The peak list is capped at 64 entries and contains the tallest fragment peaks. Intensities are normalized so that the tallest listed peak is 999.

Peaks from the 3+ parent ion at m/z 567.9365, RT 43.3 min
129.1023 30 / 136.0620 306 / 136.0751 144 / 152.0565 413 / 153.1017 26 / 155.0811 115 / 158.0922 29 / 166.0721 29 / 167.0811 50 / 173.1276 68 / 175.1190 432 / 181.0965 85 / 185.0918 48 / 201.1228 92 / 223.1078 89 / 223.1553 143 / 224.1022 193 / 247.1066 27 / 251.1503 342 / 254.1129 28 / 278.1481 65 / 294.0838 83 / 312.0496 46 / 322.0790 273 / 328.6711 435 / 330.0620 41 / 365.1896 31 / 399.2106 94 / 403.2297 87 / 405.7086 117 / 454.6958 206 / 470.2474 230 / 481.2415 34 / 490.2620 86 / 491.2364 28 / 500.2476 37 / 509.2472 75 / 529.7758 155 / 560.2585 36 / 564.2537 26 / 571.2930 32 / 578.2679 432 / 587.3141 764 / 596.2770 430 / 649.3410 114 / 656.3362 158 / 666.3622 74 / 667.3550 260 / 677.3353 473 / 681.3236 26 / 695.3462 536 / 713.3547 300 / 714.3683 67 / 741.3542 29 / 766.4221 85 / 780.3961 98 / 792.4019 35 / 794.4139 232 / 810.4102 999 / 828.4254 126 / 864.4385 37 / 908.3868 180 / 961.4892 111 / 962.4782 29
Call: HLGGSGSVVPGS[Phospho]PSLDR (99%)
Formula: C68H113N22O27P; Theoretical neutral mass: 1700.7883 Da; Error: -0.4 ppm; Bonds covered: 10 of 16; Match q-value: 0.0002; Protein match: Tensin-1 (Tns1, E9Q0S6); Residues: 1457-1473; Organism: Mus musculus; Neutral mass: 1700.788 Da; Order not shown by the fragments: H1-L2, S5-G6, P10-S12, L15-D16
Fragment ions: 810.4102 = y8-H3PO4 | 587.3141 = y5 | 695.3462 = b8 | 677.3353 = b8-H2O | 328.6711 = y6-H3PO4^2+ | 175.1190 = y1 | 578.2679 = b7-H2O | 596.2770 = b7 | 251.1503 = b2 | 713.3547 = y7-H3PO4 | 322.0790 = internal-PGS[Phospho] | 667.3550 = a8 | 794.4139 = b9 | 454.6958 = y8^2+ | 908.3868 = y8 | 656.3362 = y6-H3PO4 | 223.1553 = a2 | 405.7086 = y8-H3PO4^2+ | 155.0811 = internal-PG | 201.1228 = internal-SL | 403.2297 = y3 | 490.2620 = y4 | 766.4221 = a9 | 509.2472 = b6 | 173.1276 = internal-SL-CO | 167.0811 = internal-PS-H2O | 185.0918 = internal-PS | 365.1896 = b4 | 158.0922 = y1-NH3 | 491.2364 = b6-H2O

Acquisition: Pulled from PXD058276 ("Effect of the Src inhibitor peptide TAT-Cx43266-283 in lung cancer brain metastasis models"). The sample was obtained from Mus musculus. The sample: extract: phosphopeptides (titanium dioxide enrichment). Peptides were generated by digestion with trypsin. Data were collected on Q Exactive.